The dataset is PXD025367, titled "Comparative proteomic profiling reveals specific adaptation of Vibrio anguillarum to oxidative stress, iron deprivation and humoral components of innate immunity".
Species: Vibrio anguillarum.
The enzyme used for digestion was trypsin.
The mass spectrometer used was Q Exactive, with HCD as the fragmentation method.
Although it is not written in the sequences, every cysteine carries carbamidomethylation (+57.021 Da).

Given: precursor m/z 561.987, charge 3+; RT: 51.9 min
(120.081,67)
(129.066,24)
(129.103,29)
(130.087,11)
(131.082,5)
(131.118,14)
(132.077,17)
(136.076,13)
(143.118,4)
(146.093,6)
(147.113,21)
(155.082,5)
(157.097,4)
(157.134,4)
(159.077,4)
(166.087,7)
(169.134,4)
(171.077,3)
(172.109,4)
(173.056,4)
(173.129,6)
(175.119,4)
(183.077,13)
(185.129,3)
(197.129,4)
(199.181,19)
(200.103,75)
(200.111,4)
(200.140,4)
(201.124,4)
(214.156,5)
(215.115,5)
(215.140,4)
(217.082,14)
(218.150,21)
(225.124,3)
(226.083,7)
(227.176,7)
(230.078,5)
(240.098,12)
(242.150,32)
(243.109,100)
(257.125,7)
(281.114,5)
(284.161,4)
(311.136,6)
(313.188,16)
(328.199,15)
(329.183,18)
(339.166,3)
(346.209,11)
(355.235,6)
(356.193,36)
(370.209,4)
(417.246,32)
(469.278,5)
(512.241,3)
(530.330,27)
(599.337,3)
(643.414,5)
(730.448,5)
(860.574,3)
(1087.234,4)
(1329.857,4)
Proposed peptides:
  [+43.0058]-AQILQQAGTSILAQAK [85%]
Calculated mass: 1682.9315 Da | Cleavages seen: 10 of 15 | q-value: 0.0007 | Neutral mass: 1682.939 Da | Stretches of unproven order: A1-Q2, Q5-T9
Ion assignments:
* 129.066 = internal AG
* 129.103 = y1-H2O
* 130.087 = y1-NH3
* 131.082 = internal GT-CO
* 147.113 = y1
* 157.134 = internal LA-CO
* 159.077 = internal GT
* 172.109 = internal QA-CO
* 185.129 = internal LA
* 199.181 = internal IL-CO
* 200.103 = internal QA
* 200.140 = y2-H2O
* 201.124 = y2-NH3
* 214.156 = internal QI-CO
* 215.115 = a2
* 218.150 = y2
* 226.083 = b2-NH3
* 227.176 = internal IL
* 242.150 = internal QI
* 243.109 = b2
* 257.125 = internal QQ
* 313.188 = internal LAQ
* 328.199 = a3
* 329.183 = y3-NH3
* 339.166 = b3-NH3
* 346.209 = y3
* 355.235 = internal QIL
* 356.193 = b3
* 370.209 = internal LQQ
* 417.246 = y4
* 469.278 = b4
* 530.330 = y5
* 599.337 = y12-H2O 2+
* 643.414 = y6
* 730.448 = y7